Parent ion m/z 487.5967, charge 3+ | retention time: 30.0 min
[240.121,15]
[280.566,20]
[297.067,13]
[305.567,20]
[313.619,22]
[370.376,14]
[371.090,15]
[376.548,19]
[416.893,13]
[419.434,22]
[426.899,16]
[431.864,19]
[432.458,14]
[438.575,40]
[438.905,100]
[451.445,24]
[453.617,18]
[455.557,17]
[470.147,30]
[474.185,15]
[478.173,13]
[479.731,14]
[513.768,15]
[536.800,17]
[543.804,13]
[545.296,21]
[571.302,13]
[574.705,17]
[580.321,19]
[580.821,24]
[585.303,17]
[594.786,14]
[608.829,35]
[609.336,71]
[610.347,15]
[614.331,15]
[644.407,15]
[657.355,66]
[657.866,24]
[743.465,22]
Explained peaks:
438.58  y12^3
536.80  y9^2
580.32  y10^2
580.82  y10^2+i
608.83  y11^2
644.41  y5
657.36  y12^2
743.47  y6
Assignment: FPGSAEEVDRLLK
Probability correct: 0.99
Elemental formula: C65H105N17O21
Calculated monoisotopic mass: 1459.7671 Da
Precursor error: +0.8 ppm
Explained intensity: 26%
Residues whose order the peaks leave open: A5-E7, D9-K13

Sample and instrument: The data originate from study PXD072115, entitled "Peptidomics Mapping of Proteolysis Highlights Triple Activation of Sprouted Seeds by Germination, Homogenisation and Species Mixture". Data acquired on timsTOF Pro.